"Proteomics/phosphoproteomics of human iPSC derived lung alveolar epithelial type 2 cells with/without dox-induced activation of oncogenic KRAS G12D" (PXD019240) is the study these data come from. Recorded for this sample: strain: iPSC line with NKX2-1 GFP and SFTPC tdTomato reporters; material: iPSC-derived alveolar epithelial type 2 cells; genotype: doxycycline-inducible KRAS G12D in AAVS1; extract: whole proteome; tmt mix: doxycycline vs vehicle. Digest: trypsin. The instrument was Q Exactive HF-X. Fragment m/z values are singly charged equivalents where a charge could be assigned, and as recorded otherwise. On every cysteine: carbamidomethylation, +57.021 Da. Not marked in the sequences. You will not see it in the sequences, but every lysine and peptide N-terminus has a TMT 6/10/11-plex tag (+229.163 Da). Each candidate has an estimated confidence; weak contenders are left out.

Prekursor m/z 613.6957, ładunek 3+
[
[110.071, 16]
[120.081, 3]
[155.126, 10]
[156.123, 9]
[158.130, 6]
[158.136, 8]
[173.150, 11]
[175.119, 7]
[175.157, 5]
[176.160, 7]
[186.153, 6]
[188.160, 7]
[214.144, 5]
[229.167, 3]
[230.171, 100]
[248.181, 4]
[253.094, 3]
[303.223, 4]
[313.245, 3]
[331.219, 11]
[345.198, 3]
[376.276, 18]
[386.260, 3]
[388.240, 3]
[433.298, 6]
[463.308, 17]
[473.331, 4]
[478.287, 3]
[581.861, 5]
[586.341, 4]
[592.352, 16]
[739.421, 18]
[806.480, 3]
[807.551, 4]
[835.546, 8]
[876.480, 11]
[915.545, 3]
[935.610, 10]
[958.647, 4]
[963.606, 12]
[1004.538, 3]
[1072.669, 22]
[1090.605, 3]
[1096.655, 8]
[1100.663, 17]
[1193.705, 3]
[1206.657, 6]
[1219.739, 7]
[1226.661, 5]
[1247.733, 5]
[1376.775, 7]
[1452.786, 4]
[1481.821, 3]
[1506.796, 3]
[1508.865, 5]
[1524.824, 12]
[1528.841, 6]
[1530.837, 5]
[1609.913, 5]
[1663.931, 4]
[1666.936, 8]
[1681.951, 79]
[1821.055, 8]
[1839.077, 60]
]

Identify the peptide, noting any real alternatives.
  TFKQHFESK	firm

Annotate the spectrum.
cleaved tag (230.17), prec (1839.08), a5 (1072.67), y4 (739.42), y1 (376.28), y2 (463.31), b5 (1100.66), y3 (592.35), imm(H) (110.07), b4 (963.61), y5 (876.48), b1 (331.22), a4 (935.61), b3 (835.55), b7 (1376.78), a6 (1219.74), y8 (1508.87), b6 (1247.73), a1 (303.22), a3 (807.55), b2 (478.29), imm(F) (120.08), y6 (1004.54)

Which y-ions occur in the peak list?
y1, y2, y3, y4, y5, y6 and y8.

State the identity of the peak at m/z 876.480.
m/z 876.480 represents y5, namely the last 5 residues (HFESK), charge 1+.

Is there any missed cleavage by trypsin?
Cleavage did not occur after K3; the total is 1.

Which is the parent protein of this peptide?
Zinc finger protein 706 (ZNF706, Q9Y5V0), residues 53 to 61.